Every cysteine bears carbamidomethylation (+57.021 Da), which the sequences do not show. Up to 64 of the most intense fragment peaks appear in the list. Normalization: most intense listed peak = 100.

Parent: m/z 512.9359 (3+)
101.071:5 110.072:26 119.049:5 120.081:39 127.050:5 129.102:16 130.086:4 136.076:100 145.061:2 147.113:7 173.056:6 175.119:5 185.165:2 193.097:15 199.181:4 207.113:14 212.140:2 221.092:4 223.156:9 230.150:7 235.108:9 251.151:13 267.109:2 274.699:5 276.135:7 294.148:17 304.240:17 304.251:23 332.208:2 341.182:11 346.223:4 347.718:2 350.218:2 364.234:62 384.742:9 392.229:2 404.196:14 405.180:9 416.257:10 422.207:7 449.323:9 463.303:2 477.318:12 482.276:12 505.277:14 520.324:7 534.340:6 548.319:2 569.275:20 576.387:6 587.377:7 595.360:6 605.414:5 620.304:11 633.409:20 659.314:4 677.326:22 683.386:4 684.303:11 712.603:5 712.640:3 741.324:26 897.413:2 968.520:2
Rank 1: LLHIVGYGDFQM(+15.99)K
Assignment confidence: 0.99
Elemental formula: C71H109N17O19S
Calculated monoisotopic mass: 1535.7806 Da
Precursor error: +3.4 ppm
Explained intensity: 75%
Order taken from the database: L1-H3
Annotation: 101.07 imm. Q, 110.07 imm. H, 120.08 imm. F, 129.10 y1-H2O, 130.09 y1-NH3, 136.08 imm. Y, 145.06 internal GD-CO, 147.11 y1, 173.06 internal GD, 193.10 internal GY-CO, 199.18 a2, 221.09 internal GY, 223.16 internal LH-CO, 230.15 y2-CH4SO, 251.15 internal LH, 276.14 internal FQ, 294.15 y2, 346.22 b3-H2O, 350.22 internal HIV, 364.23 b3, 404.20 y3-H2O, 405.18 y3-NH3, 422.21 y3, 449.32 a4, 463.30 internal LHIV, 477.32 b4, 505.28 y4-CH4SO, 569.28 y4, 576.39 b5, 605.41 a6, 620.30 y5-CH4SO, 633.41 b6, 677.33 y6-CH4SO, 684.30 y5, 741.32 y6, 897.41 y8-CH4SO, 968.52 b9

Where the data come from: Source species: Homo sapiens. Sample conditions: strain: HEK293; material: cells; fraction: 07. The peptides come from proteins digested with trypsin. Fragment ions were generated by HCD.